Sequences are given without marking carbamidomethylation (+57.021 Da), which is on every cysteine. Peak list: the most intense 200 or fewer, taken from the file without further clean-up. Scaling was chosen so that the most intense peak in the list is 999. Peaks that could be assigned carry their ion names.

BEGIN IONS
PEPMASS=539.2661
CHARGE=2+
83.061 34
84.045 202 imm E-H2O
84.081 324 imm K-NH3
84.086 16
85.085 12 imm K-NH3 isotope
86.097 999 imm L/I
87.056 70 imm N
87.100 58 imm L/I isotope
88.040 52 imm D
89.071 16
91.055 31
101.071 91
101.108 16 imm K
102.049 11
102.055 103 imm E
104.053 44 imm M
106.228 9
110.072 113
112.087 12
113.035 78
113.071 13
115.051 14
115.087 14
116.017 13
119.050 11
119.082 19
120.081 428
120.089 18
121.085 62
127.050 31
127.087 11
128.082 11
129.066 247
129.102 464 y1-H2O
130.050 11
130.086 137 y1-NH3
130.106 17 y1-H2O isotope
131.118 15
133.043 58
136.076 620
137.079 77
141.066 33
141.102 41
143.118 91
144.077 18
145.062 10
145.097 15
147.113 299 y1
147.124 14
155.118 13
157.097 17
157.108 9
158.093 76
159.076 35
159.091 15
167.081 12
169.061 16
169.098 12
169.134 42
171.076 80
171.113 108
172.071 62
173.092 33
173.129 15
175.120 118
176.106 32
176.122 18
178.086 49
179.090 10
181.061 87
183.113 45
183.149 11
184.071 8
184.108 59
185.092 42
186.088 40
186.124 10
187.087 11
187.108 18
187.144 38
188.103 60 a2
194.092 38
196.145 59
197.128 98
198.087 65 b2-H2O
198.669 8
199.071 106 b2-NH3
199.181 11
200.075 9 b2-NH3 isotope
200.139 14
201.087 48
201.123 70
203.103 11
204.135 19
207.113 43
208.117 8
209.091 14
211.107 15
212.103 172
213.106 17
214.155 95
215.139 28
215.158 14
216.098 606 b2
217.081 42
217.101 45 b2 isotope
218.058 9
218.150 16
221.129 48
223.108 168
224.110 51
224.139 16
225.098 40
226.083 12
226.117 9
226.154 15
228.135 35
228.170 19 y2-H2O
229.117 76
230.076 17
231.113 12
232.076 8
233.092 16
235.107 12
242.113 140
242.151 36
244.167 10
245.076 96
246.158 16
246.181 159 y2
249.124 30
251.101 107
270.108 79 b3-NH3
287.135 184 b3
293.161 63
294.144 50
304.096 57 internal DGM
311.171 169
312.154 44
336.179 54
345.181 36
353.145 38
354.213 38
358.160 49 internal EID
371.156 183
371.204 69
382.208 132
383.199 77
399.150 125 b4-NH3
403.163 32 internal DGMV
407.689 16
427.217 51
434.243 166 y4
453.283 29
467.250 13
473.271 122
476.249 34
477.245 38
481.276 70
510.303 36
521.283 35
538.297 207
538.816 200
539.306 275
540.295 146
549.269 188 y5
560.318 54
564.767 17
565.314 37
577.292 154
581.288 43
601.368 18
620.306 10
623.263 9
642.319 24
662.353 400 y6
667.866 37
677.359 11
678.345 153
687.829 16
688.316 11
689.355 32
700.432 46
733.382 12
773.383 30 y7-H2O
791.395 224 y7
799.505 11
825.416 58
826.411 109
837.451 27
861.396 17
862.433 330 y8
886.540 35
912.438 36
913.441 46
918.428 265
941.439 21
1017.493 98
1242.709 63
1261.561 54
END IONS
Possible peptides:
- TNAEIDGMVK | 99%
Molecular formula: C44H76N12O17S
Calculated monoisotopic mass: 1076.5172 Da
Mass error: +0.4 ppm
Precursor neutral mass: 1076.518 Da

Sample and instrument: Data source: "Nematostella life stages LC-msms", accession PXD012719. Organism: Nematostella vectensis. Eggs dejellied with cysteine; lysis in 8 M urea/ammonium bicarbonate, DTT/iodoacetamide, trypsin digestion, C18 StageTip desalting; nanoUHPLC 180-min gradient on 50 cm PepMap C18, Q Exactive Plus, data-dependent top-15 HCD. The peptides come from proteins digested with trypsin. The peak lists were processed by MaxQuant, which moves fragments of known charge to their 1+ m/z.